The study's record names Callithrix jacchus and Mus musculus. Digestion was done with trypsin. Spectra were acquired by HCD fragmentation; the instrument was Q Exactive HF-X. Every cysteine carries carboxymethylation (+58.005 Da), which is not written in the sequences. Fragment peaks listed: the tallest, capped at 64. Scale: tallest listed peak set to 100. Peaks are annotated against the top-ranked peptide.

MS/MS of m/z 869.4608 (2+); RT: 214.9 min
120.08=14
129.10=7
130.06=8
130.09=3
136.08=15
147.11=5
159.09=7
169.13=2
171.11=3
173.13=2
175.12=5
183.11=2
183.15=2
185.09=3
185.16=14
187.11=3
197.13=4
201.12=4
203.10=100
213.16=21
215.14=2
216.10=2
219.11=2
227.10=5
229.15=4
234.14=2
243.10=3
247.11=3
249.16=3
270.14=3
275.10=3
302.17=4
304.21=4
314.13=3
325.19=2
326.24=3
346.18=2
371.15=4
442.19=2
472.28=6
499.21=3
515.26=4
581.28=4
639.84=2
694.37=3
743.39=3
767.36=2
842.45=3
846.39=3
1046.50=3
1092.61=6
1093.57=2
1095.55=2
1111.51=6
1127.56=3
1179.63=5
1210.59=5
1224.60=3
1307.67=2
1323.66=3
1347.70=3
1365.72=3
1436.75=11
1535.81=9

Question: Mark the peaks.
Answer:
  203.10 y2 +PS
  302.17 y3 +V
  213.16 b2 +VL
  326.24 b3 +I
  743.39 b7
  842.45 b8 +V
  1092.61 b10 +LH
  1179.63 b11 +S
  1365.72 b12 +W
  1436.75 b13 +A
  1535.81 b14 +V
  185.09 y2-H2O
  1347.70 b12-H2O
  185.16 a2
  169.13 int VP-CO
  171.11 int AV
  173.13 int IS-CO
  183.11 int IS-H2O
  197.13 int VP
  201.12 int IS
  216.10 int SQ
  159.09 Imm-W

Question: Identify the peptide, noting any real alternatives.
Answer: VLISSQDVLHSWAVPS (99%)